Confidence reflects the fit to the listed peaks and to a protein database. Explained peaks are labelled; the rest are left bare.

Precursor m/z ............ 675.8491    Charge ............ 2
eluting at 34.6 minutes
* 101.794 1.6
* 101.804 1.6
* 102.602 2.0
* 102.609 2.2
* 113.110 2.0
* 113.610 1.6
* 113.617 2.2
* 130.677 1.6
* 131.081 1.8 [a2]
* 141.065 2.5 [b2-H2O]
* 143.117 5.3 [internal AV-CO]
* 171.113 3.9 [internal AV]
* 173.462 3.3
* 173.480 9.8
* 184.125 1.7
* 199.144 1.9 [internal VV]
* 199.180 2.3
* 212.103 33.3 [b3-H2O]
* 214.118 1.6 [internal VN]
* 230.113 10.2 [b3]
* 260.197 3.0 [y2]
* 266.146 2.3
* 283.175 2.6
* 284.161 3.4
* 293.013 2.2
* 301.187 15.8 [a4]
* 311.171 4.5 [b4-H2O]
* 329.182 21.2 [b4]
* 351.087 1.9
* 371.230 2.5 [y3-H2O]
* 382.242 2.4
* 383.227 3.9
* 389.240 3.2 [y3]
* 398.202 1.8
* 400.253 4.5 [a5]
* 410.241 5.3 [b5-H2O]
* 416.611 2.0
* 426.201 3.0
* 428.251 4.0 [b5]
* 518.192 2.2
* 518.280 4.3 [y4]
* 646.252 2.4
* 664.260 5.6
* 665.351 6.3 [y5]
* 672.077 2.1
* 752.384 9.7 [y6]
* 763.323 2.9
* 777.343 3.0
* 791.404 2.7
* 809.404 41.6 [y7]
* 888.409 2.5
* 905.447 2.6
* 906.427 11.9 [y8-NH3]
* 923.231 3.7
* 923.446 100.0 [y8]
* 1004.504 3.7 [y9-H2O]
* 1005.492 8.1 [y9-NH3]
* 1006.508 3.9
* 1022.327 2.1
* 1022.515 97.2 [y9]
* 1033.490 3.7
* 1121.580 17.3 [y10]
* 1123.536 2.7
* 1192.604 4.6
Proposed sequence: GTAVVNGSFEEIK (99%)
Elemental formula: C59H95N15O21; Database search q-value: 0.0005; From protein: thioredoxin-dependent peroxiredoxin (tpx1, B6K010); Taxon: Schizosaccharomyces japonicus; Measured neutral mass: 1349.684 Da

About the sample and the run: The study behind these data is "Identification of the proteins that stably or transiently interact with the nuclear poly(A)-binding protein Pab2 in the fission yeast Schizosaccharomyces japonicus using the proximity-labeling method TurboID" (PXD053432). Organism: Schizosaccharomyces japonicus. Sample details: material: vegetative cells; genotype: parental strain (untagged); treatment: no bait (parental control); extract: streptavidin enrichment of biotinylated proteins. Proteolytic enzyme: trypsin. MS instrument: Orbitrap Fusion | fragmentation: HCD.